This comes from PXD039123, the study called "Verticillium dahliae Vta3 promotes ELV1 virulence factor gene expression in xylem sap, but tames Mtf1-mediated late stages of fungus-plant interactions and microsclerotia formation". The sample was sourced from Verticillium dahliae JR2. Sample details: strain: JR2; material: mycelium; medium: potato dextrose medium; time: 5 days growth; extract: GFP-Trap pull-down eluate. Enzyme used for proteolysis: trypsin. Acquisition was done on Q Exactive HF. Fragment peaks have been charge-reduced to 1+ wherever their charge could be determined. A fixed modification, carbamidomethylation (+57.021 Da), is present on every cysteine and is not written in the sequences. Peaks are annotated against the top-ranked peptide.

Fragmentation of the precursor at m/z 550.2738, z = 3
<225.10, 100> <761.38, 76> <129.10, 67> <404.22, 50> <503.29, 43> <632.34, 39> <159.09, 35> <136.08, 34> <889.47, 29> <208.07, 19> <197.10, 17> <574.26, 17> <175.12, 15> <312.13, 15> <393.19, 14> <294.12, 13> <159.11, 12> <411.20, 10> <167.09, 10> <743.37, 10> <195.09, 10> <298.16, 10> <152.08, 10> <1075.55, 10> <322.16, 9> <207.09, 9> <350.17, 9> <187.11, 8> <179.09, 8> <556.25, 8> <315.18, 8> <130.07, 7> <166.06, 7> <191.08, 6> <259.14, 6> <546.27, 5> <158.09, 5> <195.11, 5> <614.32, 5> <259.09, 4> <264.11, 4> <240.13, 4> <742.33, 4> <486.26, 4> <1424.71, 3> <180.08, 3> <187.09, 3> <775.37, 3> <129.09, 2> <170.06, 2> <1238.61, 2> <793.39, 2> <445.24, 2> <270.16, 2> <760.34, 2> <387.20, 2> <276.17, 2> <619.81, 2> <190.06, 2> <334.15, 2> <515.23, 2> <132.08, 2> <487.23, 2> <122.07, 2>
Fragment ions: 175.12 (y1 +R), 276.17 (y2 +T), 404.22 (y4 +GA), 503.29 (y5 +V), 632.34 (y6 +E), 761.38 (y7 +E), 889.47 (y8 +K), 445.24 (y8^2), 1075.55 (y9 +W), 1238.61 (y10 +Y), 619.81 (y10^2), 1424.71 (y12 +SV), 225.10 (b2 +SH), 312.13 (b3 +S), 411.20 (b4 +V), 574.26 (b5 +Y), 760.34 (b6 +W), 158.09 (y1-17), 259.14 (y2-17), 387.20 (y4-17), 486.26 (y5-17), 614.32 (y6-18), 743.37 (y7-18), 207.09 (b2-18), 294.12 (b3-18), 393.19 (b4-18), 556.25 (b5-18), 742.33 (b6-18), 197.10 (a2), 546.27 (a5), 159.11 (internal-SV-28), 187.11 (internal-SV), 259.09 (internal-EE), 315.18 (internal-WK), 487.23 (internal-HSVY), 136.08 (immonium Y), 159.09 (immonium W)
Top hit: SHSVYWKEEVGATR
Confidence in the match: firm
Mods: none
Monoisotopic mass: 1647.8005 Da
Mass error: -0.6 ppm
Backbone bonds with an ion: 11 of 13
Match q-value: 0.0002
Neutral mass: 1647.800 Da
Residues whose order the peaks leave open: S1-H2, G11-A12